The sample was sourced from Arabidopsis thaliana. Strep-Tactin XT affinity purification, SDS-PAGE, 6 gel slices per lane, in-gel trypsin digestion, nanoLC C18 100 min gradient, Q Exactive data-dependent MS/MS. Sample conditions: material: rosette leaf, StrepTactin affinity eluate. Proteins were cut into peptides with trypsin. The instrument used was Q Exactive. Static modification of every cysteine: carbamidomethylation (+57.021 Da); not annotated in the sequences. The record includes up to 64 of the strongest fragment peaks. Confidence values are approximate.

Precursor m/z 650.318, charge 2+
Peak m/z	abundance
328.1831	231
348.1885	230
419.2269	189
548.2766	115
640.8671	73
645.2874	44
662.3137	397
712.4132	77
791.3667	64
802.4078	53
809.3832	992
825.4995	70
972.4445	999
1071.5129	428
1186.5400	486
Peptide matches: {"IDVYFNEASGGK": "near certain"}
Modifications: none
Chemical formula: C58H86N14O20
Cleavages seen: 8 of 11
Precursor neutral mass: 1298.621 Da
Residues whose order the peaks leave open: S9-K12
Interpreted peaks: 348.1885 = y_4, 419.2269 = y_5, 548.2766 = y_6, 662.3137 = y_7, 809.3832 = y_8, 972.4445 = y_9, 1071.5129 = y_10, 1186.5400 = y_11, 328.1831 = b_3, 645.2874 = y_7-NH3, 791.3667 = y_8-H2O